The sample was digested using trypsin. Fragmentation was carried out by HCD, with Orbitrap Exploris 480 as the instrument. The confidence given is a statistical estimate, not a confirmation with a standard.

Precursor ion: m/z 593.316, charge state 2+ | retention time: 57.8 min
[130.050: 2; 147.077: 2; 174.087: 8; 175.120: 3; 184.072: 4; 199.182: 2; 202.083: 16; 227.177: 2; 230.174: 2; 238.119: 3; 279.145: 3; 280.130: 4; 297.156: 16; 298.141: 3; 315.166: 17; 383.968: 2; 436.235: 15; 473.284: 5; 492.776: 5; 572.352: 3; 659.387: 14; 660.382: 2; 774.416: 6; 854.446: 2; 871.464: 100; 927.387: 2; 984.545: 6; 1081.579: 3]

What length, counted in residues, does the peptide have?
Its length is 11 residues.

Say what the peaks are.
mz,ion
871.464,y8
315.166,b3
202.083,b2
297.156,b3-H2O
436.235,y8^2
659.387,y6
174.087,a2
774.416,y7
984.545,y9
473.284,y4
492.776,y9^2
184.072,b2-H2O
572.352,y5
175.120,y1
298.141,b3-NH3
854.446,y8-NH3

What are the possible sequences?
NSLPDSVGLQR [99%]

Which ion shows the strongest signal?
m/z: 871.464 | Ion: y8 | Description: the last 8 residues (PDSVGLQR), charge 1+